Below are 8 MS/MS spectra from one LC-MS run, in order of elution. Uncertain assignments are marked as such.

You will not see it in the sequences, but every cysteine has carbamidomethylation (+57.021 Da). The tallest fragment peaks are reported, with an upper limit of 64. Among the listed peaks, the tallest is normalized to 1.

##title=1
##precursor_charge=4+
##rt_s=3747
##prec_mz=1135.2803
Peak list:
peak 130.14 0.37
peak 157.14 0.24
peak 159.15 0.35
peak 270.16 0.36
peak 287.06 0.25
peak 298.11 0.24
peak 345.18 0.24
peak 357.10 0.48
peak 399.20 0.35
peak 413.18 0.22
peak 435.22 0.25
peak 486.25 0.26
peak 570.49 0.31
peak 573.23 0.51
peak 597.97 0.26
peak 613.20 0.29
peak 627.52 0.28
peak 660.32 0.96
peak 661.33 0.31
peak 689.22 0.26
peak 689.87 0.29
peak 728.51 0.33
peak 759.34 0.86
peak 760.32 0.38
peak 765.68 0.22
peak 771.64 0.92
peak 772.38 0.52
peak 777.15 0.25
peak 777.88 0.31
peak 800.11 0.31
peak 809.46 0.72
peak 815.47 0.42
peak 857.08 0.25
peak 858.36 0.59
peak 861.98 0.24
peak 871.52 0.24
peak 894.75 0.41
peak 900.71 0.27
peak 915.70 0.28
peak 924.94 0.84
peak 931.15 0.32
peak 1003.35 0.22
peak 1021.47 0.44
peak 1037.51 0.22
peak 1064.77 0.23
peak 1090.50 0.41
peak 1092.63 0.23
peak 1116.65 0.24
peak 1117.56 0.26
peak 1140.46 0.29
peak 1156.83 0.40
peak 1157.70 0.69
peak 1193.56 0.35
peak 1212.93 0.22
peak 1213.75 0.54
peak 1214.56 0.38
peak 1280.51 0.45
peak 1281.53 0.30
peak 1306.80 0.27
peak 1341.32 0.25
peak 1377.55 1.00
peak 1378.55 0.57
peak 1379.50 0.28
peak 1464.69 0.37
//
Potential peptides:
* QWDADKFEHIQTLEGHHQEIWCLAVSPSGDYVVSSSHDK selected as M+2 (prob. 0.90)
Mods: only the fixed ones
Monoisotopic mass: 4535.0877 Da
Bond coverage: 12 of 38
From protein: WD repeat-containing protein 3 (WDR3, Q9UNX4)
Location: 659-697
Measured neutral mass: 4537.092 Da (M+2 peak)
Peak labels:
imm W: 159.15
y5++ or a2: 287.06
b2-NH3: 298.11
y3: 399.20
b3-NH3: 413.18
y4: 486.25
y5: 573.23
y6: 660.32
y6 iso1: 661.33
y13++: 689.22
y7: 759.34
y7 iso1: 760.32
y8: 858.36
b14++: 871.52
b8-NH3: 1003.35
y9: 1021.47
b9-NH3: 1140.46
y11: 1193.56
y12: 1280.51
y12 iso1: 1281.53
y13: 1377.55
y13 iso1: 1378.55
y14: 1464.69

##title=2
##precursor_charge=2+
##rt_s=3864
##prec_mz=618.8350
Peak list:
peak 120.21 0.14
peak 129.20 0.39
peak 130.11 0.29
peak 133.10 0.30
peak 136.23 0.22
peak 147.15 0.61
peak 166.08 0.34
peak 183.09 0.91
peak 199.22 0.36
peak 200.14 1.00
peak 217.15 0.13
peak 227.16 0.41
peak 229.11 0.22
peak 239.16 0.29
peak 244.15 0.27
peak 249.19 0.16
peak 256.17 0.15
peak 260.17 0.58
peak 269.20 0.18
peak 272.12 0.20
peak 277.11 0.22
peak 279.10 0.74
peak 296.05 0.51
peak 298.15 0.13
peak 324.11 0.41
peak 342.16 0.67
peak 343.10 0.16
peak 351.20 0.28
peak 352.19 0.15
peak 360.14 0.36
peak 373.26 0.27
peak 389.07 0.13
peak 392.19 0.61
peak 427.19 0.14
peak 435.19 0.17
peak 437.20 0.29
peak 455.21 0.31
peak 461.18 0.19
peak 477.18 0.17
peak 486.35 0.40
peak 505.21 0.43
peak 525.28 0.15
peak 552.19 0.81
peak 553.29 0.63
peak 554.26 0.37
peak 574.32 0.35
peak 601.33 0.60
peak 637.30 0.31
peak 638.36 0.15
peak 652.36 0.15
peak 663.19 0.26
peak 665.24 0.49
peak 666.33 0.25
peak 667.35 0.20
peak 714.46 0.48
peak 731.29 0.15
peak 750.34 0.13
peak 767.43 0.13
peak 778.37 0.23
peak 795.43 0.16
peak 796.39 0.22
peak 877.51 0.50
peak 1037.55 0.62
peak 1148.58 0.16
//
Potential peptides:
* AQCYIDLIIK (prob. 0.99)
Mods: only the fixed ones
Monoisotopic mass: 1235.6584 Da
Precursor error: -2.4 ppm
Bond coverage: 8 of 9
From protein: Coatomer subunit beta (COPB1, P53618)
Location: 282-291
Measured neutral mass: 1235.655 Da
Specificity: one end was not made by the enzyme
Peak labels:
y1: 147.15
b2-NH3: 183.09
b2: 200.14
y2: 260.17
b3-H2O: 342.16
b3: 360.14
y3: 373.26
y4: 486.35
b4-H2O: 505.21
y5: 601.33
y6: 714.46
y7: 877.51
y8: 1037.55
y9-NH3: 1148.58

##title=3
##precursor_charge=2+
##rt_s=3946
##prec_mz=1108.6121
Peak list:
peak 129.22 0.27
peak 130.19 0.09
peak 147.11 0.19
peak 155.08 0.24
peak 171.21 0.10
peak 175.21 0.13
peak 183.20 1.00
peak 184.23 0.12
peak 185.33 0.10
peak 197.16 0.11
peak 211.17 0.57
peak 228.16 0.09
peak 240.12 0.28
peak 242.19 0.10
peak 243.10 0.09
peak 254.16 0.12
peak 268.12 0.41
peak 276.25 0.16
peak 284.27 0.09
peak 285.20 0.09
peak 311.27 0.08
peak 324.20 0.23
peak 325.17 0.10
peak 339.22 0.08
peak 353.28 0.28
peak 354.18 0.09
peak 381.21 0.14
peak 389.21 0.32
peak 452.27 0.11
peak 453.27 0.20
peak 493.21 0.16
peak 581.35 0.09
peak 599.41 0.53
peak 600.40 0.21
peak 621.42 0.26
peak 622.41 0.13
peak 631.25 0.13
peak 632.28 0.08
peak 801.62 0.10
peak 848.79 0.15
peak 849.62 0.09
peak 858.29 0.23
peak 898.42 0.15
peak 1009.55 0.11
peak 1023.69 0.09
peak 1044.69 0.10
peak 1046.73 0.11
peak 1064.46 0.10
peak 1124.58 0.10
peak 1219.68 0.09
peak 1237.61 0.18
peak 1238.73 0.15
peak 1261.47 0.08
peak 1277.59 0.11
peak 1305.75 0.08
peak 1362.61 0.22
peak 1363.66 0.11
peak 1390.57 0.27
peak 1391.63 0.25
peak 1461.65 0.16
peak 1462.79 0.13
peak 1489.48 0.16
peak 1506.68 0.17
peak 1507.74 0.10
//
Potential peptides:
* IGPILDNSTLQSEVKPILEK plus a sodium ion in place of a proton (+21.982 Da), site not determined (prob. 0.90)
From protein: Serine/threonine-protein phosphatase 2A 65 kDa regulatory subunit A alpha isoform (PPP2R1A, P30153)
Location: 547-566
Measured neutral mass: 2215.210 Da
Peak labels:
y1-H2O: 129.22
y1: 147.11
b2: 171.21
a3: 240.12
b3: 268.12
y2: 276.25
a4: 353.28
b4: 381.21
y3: 389.21
a6 or y5-H2O: 581.35
y5: 599.41
y5 iso1: 600.40
y18++: 1023.69
y9: 1064.46
y11: 1305.75
b13: 1390.57
b13 iso1: 1391.63

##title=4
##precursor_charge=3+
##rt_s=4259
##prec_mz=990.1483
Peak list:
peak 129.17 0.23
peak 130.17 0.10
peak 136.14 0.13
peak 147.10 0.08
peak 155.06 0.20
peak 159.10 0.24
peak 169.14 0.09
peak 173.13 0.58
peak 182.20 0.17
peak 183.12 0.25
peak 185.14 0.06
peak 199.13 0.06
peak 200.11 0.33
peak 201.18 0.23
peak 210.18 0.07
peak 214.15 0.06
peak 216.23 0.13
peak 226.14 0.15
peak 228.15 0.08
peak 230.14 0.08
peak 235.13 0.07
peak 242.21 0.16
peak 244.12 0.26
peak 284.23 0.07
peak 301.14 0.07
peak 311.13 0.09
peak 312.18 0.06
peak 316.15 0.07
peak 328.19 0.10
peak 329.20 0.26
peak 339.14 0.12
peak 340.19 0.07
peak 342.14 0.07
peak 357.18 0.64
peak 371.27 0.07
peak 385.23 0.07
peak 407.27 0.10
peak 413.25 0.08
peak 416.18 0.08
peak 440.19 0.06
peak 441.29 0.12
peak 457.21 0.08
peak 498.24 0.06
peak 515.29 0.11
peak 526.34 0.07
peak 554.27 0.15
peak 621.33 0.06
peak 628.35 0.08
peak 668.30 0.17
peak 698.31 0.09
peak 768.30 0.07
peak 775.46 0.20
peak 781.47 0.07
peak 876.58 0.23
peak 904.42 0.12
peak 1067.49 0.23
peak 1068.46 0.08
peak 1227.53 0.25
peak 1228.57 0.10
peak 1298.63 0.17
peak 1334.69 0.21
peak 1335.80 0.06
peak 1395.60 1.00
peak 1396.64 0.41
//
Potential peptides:
* TVDNWSQIQSFEAKPDDLLICTYPK (prob. 0.90)
Mods: only the fixed ones
Monoisotopic mass: 2967.4324 Da
Precursor error: -3.1 ppm
Bond coverage: 8 of 24
From protein: Sulfotransferase 1C2 (SULT1C2, O00338)
Location: 25-49
Measured neutral mass: 2967.423 Da
Specificity: one end was not made by the enzyme
Peak labels:
y1-H2O: 129.17
imm Y: 136.14
y1: 147.10
imm W: 159.10
a2: 173.13
b2-H2O: 183.12
y2-H2O: 226.14
y2: 244.12
b3: 316.15
y3: 407.27
b4-NH3: 413.25
b7++: 416.18
y5: 668.30
y6: 781.47
y7-H2O: 876.58
y11: 1334.69
y11 iso1: 1335.80

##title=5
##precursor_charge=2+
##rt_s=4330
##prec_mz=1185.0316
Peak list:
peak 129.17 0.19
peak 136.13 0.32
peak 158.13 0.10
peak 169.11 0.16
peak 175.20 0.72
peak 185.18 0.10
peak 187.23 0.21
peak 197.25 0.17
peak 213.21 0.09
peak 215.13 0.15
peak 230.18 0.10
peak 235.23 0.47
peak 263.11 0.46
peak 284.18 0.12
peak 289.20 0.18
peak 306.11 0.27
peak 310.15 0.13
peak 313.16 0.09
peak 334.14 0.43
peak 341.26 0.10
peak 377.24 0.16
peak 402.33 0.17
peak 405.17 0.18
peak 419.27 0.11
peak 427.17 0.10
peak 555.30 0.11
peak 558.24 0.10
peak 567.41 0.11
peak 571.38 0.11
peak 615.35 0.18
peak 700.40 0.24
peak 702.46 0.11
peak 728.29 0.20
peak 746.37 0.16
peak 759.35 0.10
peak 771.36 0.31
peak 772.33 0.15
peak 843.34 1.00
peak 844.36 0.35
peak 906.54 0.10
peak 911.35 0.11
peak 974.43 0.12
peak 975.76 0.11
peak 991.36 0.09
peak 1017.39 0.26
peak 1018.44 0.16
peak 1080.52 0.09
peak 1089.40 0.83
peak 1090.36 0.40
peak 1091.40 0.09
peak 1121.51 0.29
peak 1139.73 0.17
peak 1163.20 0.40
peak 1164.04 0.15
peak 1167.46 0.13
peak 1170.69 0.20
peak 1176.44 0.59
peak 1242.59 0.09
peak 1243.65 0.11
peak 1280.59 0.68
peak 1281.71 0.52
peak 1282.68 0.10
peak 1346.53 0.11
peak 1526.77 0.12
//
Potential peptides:
* VYAAATEDMDCLTFGSPVLMR with a sodium ion in place of a proton (+21.982 Da); the site is not settled (prob. 0.90)
From protein: Flap endonuclease 1 (FEN1, P39748)
Location: 172-192
Measured neutral mass: 2368.049 Da
Peak labels:
imm Y: 136.13
y1-NH3: 158.13
y1: 175.20
a2: 235.23
b2: 263.11
y2 or a3: 306.11
b3: 334.14
a4: 377.24
b4: 405.17
y3: 419.27
y5: 615.35
a7: 700.40
y6: 702.46
b7: 728.29
y7: 759.35
b8: 843.34
b8 iso1: 844.36
y8: 906.54
b9: 974.43
b10: 1089.40
b10 iso1: 1090.36
precursor-H2O++: 1176.44
y11: 1280.59
y11 iso1: 1281.71
y13: 1526.77

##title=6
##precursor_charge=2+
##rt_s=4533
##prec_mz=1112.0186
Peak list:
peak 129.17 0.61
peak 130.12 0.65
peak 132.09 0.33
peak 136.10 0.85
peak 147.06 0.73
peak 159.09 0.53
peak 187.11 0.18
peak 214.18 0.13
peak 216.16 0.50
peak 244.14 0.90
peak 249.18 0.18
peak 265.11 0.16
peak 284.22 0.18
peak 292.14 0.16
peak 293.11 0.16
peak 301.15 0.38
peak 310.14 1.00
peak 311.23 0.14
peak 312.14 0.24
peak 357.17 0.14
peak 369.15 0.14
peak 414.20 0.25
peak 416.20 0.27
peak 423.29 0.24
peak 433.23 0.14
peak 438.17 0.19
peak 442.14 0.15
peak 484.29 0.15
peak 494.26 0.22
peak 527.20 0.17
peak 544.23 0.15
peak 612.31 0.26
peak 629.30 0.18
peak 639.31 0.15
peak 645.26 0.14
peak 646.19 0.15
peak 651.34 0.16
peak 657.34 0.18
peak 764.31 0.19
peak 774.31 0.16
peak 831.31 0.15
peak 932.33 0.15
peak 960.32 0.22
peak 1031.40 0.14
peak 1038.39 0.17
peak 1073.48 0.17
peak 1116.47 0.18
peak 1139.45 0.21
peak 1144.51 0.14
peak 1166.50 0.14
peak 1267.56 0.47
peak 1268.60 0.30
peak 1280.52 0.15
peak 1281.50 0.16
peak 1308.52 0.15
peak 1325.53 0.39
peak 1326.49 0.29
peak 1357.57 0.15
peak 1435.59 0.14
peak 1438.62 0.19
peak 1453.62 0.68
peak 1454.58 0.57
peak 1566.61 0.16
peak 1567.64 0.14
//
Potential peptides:
* GWGDQLIWTQTYEEALYK and a sodium ion in place of a proton (+21.982 Da), position not fixed by the fragments (prob. 0.90)
From protein: Anterior gradient protein 2 homolog (AGR2, O95994)
Location: 47-64
Measured neutral mass: 2222.023 Da
Peak labels:
y1-H2O: 129.17
imm Y: 136.10
y1: 147.06
imm W: 159.09
a2: 216.16
b2: 244.14
y2-H2O: 292.14
b3: 301.15
y2: 310.14
b4: 416.20
y3: 423.29
y4: 494.26
b5-NH3: 527.20
b5: 544.23
a6: 629.30
b6-H2O: 639.31
y5: 645.26
b6: 657.34
y6: 774.31
y8: 1038.39
y9: 1166.50
y10: 1267.56
y11-H2O: 1435.59
y11: 1453.62
y11 iso1: 1454.58
y12: 1566.61
y12 iso1: 1567.64

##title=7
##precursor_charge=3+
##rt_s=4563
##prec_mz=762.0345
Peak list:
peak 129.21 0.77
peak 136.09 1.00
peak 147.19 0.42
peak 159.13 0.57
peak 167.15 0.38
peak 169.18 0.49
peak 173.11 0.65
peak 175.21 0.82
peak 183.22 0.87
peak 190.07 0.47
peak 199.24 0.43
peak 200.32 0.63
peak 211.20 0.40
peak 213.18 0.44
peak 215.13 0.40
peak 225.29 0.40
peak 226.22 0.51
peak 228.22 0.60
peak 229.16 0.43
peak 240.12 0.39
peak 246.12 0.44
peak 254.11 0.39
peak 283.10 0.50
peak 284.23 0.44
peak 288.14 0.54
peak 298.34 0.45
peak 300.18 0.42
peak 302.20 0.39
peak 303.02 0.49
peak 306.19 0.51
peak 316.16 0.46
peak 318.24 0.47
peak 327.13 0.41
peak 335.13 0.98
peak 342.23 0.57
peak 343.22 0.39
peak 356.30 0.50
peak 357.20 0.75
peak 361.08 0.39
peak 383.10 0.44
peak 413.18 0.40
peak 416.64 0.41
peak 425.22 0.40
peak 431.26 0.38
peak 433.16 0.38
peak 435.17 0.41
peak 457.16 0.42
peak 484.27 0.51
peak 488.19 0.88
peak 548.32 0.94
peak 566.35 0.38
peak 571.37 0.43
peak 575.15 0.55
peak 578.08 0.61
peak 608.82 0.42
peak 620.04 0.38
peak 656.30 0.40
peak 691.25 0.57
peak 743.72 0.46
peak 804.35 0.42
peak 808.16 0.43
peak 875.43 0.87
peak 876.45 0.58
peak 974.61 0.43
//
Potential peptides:
* TSQDFSSLTEAAAVALIQDCR selected as M+1 (prob. 0.90)
Mods: only the fixed ones
Monoisotopic mass: 2282.0849 Da
Bond coverage: 8 of 20
From protein: GDP-D-glucose phosphorylase 1 (GDPGP1, Q6ZNW5)
Location: 343-363
Measured neutral mass: 2283.082 Da (M+1 peak)
Peak labels:
y1: 175.21
y2: 335.13
y4: 578.08
b12++: 620.04
y5: 691.25
y6: 804.35
y7: 875.43
y7 iso1: 876.45
y8: 974.61

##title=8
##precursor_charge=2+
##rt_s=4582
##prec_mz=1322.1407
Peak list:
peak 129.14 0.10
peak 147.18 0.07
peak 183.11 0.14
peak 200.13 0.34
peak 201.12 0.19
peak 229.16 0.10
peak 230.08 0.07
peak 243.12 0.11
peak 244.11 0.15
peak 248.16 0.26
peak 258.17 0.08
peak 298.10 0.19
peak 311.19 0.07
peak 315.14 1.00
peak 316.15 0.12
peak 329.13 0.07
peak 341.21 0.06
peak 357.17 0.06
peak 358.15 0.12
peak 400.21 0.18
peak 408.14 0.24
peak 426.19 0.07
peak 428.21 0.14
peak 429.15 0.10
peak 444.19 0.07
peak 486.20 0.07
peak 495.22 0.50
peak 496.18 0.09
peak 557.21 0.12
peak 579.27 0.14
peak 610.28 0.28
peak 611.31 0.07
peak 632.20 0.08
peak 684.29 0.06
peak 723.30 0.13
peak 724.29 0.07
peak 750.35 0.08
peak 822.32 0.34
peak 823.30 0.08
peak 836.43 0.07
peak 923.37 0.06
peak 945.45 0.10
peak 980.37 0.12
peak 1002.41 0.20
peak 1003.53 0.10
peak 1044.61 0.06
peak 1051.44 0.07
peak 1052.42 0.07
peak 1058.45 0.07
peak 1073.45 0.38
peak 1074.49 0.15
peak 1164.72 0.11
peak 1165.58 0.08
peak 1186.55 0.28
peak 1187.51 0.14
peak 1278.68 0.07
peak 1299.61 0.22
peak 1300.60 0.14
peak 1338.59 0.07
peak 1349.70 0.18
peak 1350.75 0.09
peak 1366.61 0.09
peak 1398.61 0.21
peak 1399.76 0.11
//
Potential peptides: no peptide assigned
Measured neutral mass: 2642.267 Da

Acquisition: Taxon: Homo sapiens. Cells lysed in T-PER with sonication, FASP trypsin digestion, high-pH reversed-phase tip fractionation into six fractions; nanoLC C18 80-min gradient on Orbitrap Fusion Lumos, DDA with HCD and ion-trap MS2. Sample conditions: run type: fraction series; strain: HCCLM3; material: cultured cells; health: hepatocellular carcinoma; medium: DMEM with 10% fetal bovine serum; extract: whole-cell lysate tryptic peptides, high-pH reversed-phase fractionated; fraction: 5. Digested with trypsin. Which fragmentation method? HCD. The fragment scans are low resolution (about ±0.5 m/z).